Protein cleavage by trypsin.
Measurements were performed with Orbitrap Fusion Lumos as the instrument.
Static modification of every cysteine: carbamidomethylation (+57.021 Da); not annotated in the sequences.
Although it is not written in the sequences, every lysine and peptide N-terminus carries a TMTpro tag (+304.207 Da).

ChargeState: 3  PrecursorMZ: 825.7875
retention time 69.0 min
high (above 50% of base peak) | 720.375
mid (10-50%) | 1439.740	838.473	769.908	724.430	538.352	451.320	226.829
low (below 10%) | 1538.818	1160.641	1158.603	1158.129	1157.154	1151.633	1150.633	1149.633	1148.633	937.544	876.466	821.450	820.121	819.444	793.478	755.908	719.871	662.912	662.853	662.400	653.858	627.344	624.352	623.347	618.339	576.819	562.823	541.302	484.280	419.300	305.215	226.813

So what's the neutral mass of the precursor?
Taking the proton mass 1.00728 off the m/z and then multiplying by 3 gives 2474.341 Da.

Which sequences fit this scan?
RTEYINATADVVNWSK [secure]

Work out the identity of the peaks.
[(305.215, "whole tag"), (451.320, "y(1)"), (484.280, "b(5)++"), (538.352, "y(2)"), (541.302, "b(6)++"), (576.819, "b(7)++"), (618.339, "b(8)-H2O++"), (627.344, "b(8)++"), (653.858, "b(9)-H2O++"), (720.375, "b(10)++"), (724.430, "y(3)"), (769.908, "b(11)++"), (819.444, "b(12)++"), (821.450, "y(4)-NH3"), (838.473, "y(4)"), (876.466, "b(13)++"), (937.544, "y(5)"), (1151.633, "y(7)"), (1439.740, "b(10)"), (1538.818, "b(11)")]

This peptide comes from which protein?
Soluble lytic murein transglycosylase (Bd1285, Q6MNH0), residues 285 to 300.

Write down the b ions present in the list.
b5, b6, b7, b8, b10, b11, b12 and b13.

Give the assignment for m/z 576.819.
m/z 576.819 represents b(7)++, namely the first 7 residues (RTEYINA), charge 2+.

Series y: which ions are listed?
y1, y2, y3, y4, y5 and y7.